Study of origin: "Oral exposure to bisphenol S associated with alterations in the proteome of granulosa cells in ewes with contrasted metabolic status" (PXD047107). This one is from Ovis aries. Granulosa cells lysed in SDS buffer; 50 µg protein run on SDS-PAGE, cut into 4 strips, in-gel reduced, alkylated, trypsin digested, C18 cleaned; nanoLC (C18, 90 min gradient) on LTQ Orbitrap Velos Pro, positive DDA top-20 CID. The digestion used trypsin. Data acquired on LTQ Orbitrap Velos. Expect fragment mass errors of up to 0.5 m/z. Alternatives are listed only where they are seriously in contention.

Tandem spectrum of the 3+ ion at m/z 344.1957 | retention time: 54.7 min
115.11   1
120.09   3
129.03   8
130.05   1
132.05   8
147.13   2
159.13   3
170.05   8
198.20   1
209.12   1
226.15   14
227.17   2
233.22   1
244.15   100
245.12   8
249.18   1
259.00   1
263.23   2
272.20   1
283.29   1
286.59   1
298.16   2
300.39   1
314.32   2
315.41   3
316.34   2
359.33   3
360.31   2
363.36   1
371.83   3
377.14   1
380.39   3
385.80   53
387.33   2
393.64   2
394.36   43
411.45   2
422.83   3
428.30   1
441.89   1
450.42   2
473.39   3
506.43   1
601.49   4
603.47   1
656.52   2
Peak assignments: 120.09 Imm-F; 129.03 y1-H2O; 147.13 y1; 226.15 y2-H2O; 244.15 y2; 298.16 b2-NH3; 315.41 b2; 359.33 y3; 394.36 b6^2; 422.83 y7^2
ID: WKIPFDPK
P(correct): 99%
Modified residues: none; Mass error: +0.5 ppm; Bond coverage: 5 of 7; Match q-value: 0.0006; Observed mass: 1029.565 Da; Order not fixed by the main ion series: I3-F5